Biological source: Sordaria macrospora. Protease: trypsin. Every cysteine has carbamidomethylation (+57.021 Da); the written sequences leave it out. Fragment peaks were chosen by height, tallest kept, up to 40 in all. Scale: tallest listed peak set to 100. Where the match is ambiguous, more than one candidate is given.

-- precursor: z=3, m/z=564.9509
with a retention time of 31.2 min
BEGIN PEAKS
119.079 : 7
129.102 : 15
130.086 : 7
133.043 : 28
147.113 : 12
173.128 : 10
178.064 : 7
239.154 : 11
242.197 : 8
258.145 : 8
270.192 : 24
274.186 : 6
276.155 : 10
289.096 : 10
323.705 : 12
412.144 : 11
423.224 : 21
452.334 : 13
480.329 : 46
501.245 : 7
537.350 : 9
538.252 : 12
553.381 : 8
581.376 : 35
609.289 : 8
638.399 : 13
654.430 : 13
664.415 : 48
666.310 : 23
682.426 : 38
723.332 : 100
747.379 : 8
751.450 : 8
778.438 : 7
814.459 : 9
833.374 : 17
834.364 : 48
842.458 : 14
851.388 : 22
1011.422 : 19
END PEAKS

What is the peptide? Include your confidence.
{"RIPLTTCQGGADFEK": 0.99}

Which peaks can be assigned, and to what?
147.113 = y1 | 276.155 = y2 | 423.224 = y3 | 538.252 = y4 | 609.289 = y5 | 666.310 = y6 | 723.332 = y7 | 851.388 = y8 | 1011.422 = y9 | 270.192 = b2 | 480.329 = b4 | 581.376 = b5 | 682.426 = b6 | 842.458 = b7 | 129.102 = y1-H2O | 130.086 = y1-NH3 | 258.145 = y2-H2O | 833.374 = y8-H2O | 834.364 = y8-NH3 | 664.415 = b6-H2O | 242.197 = a2 | 452.334 = a4 | 553.381 = a5 | 654.430 = a6 | 814.459 = a7 | 289.096 = internal CQ | 133.043 = C(cam) immonium

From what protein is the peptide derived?
Vacuolar protein sorting/targeting protein 10 (SMACR_04327, A0A8S9A505), residues 1348 to 1362.

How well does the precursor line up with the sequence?
Since the calculated m/z is 564.9506, the error works out to +0.5 ppm.

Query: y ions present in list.
y1, y2, y3, y4, y5, y6, y7, y8 and y9.

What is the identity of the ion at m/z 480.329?
m/z 480.329 represents b4, namely the first 4 residues (RIPL), charge 1+.